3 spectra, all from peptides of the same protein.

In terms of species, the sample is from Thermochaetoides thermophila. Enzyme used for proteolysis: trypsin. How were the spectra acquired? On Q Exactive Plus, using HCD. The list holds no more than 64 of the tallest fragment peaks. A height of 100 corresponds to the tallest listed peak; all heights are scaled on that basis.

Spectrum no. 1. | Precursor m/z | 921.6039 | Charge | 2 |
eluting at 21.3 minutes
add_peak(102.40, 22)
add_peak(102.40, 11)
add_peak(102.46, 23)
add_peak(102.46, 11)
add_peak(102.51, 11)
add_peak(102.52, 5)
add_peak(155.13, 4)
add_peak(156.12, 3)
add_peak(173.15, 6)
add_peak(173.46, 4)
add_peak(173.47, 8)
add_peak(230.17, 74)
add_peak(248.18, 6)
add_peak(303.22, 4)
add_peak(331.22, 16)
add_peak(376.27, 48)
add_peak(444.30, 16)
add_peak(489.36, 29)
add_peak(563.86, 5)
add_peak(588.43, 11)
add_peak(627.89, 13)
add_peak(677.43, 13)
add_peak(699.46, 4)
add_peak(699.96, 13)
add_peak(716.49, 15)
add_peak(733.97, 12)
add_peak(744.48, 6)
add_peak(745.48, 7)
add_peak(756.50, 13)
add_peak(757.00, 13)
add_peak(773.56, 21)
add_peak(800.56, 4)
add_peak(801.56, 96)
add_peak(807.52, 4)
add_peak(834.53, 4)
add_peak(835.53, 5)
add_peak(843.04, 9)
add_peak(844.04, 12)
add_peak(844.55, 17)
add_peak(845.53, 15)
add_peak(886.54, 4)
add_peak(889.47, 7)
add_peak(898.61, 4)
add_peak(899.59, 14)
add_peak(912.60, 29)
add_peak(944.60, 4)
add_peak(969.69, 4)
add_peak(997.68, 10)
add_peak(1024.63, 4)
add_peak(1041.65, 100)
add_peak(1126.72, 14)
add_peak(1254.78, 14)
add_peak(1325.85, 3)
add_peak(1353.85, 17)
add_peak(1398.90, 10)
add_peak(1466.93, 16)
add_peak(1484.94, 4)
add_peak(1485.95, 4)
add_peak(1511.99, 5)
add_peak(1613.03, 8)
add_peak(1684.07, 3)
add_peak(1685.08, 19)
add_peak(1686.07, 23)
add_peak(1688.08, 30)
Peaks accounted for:
y1 +K[TMT6plex]: 376.27
y2 +L: 489.36
y3 +V: 588.43
y4 +Q: 716.49
y5 +E: 845.53
y6 +V: 944.60
y7 +P: 1041.65
y8 +K[TMT6plex]: 1398.90
y8++: 699.96
y9 +L: 1511.99
y9++: 756.50
b1 +[TMT6plex]-T: 331.22
b2 +L: 444.30
b3 +K[TMT6plex]: 801.56
b4 +P: 898.61
b5 +V: 997.68
b6 +E: 1126.72
b6++: 563.86
b7 +Q: 1254.78
b7++: 627.89
b8 +V: 1353.85
b8++: 677.43
b9 +L: 1466.93
b9++: 733.97
y4-NH3: 699.46
a1: 303.22
a3: 773.56
a5: 969.69
a8: 1325.85
parent-H2O++: 912.60
whole tag: 230.17
y9++ 13C: 757.00
Proposed peptide: [TMT6plex]-TLK[TMT6plex]PVEQVLK[TMT6plex] (confident, 99%)

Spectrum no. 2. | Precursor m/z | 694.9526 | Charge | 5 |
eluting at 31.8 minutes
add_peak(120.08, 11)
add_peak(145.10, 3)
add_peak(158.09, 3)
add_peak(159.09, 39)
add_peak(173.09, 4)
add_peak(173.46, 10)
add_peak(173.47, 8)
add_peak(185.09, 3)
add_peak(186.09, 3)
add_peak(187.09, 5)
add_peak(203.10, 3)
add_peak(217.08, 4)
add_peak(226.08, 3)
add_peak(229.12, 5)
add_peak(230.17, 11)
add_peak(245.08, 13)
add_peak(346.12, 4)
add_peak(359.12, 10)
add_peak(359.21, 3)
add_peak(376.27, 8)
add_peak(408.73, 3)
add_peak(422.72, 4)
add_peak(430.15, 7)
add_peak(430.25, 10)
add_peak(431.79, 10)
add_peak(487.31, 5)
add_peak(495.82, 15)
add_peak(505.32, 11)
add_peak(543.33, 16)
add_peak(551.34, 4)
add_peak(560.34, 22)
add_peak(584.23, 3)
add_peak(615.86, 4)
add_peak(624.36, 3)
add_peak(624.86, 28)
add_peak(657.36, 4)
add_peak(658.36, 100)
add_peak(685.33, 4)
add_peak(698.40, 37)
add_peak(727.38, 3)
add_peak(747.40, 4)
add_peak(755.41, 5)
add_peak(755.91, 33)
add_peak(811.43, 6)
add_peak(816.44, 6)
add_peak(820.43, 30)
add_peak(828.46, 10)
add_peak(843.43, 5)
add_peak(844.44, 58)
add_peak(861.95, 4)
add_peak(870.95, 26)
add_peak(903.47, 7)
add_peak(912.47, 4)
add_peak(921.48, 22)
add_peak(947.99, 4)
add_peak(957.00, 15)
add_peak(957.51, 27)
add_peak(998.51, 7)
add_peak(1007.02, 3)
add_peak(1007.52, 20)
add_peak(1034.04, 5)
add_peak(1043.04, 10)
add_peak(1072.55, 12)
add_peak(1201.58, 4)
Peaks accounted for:
y1 +K[TMT6plex]: 376.27
y2 +E: 505.32
y3++ +K[TMT6plex]: 431.79
y4++ +Q: 495.82
y5++ +E: 560.34
y6++ +E: 624.86
y7++ +F: 698.40
y8++ +D: 755.91
y9++ +E: 820.43
y10++ +T: 870.95
y11++ +T: 921.48
y12++ +A: 957.00
y13++ +T: 1007.52
y14++ +A: 1043.04
b1 +[TMT6plex]-E: 359.21
b2 +A: 430.25
b3 +L: 543.33
b4 +D: 658.36
b5 +W: 844.44
b6 +L: 957.51
b7 +D: 1072.55
b8 +E: 1201.58
y2-H2O: 487.31
y5-H2O++: 551.34
y6-H2O++: 615.86
y8-NH3++: 747.40
y9-H2O++: 811.43
y10-H2O++: 861.95
y11-H2O++: 912.47
y12-H2O++: 947.99
y13-H2O++: 998.51
y14-H2O++: 1034.04
a5: 816.44
int(AT-CO): 145.10
int(NA-CO): 158.09
int(AT): 173.09
int(TT-H2O): 185.09
int(NA): 186.09
int(TT): 203.10
int(DE-CO): 217.08
int(LD): 229.12
int(DE): 245.08
int(TED): 346.12
int(DEN): 359.12
int(DENA): 430.15
immonium F: 120.08
immonium W: 159.09
whole tag: 230.17
Proposed peptide: [TMT6plex]-EALDWLDENAATATTEDFEEQK[TMT6plex]EK[TMT6plex] (confident, 99%)

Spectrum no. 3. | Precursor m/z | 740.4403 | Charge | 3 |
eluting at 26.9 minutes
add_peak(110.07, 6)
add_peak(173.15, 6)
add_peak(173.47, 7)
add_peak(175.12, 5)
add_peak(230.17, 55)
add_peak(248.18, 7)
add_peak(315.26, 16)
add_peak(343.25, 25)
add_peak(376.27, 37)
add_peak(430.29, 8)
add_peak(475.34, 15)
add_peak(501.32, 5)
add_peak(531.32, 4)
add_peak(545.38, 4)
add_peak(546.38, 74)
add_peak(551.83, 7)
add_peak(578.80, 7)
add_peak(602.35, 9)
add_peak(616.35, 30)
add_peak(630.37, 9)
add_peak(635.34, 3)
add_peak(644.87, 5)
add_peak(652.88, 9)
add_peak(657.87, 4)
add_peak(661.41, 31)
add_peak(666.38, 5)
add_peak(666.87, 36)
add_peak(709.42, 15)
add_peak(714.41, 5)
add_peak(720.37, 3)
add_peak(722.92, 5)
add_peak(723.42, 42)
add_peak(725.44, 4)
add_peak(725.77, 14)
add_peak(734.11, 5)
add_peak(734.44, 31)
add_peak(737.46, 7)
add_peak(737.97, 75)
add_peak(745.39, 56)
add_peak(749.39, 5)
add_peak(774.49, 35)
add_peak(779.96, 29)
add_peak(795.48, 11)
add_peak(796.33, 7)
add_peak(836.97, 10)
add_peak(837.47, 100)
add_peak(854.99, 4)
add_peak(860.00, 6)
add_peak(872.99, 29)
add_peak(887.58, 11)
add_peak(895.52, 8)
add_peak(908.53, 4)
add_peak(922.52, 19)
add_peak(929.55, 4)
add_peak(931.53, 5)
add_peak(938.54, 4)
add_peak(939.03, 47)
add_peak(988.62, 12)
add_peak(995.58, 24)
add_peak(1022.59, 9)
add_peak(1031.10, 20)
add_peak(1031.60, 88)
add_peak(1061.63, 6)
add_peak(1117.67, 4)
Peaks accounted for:
y1 +K[TMT6plex]: 376.27
y2 +V: 475.34
y3 +A: 546.38
y4 +D: 661.41
y5 +L: 774.49
y6 +I: 887.58
y7 +T: 988.62
y8 +E: 1117.67
y9++ +K[TMT6plex]: 737.97
y10++ +D: 795.48
y11++ +E: 860.00
y12++ +A: 895.52
y13++ +S: 939.03
b1 +[TMT6plex]-I: 343.25
b2 +S: 430.29
b3 +A: 501.32
b4 +E: 630.37
b5 +D: 745.39
b6++ +K[TMT6plex]: 551.83
b7++ +E: 616.35
b8++ +T: 666.87
b9++ +I: 723.42
b10++ +L: 779.96
b11++ +D: 837.47
b12++ +A: 872.99
b13++ +V: 922.52
b8-H2O++: 657.87
b9-H2O++: 714.41
a1: 315.26
parent-H2O+++: 734.44
whole tag: 230.17
Proposed peptide: [TMT6plex]-ISAEDK[TMT6plex]ETILDAVK[TMT6plex] (confident, 99%)

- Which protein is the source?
  Endoplasmic reticulum chaperone BiP (CTHT_0044200, G0S916, Chaetomium thermophilum).

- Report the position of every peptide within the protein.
  TLKPVEQVLK (348-357), ISAEDKETILDAVK (596-609), EALDWLDENAATATTEDFEEQKEK (610-633).

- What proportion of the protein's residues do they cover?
  In residues: 48 of 664, or 7%.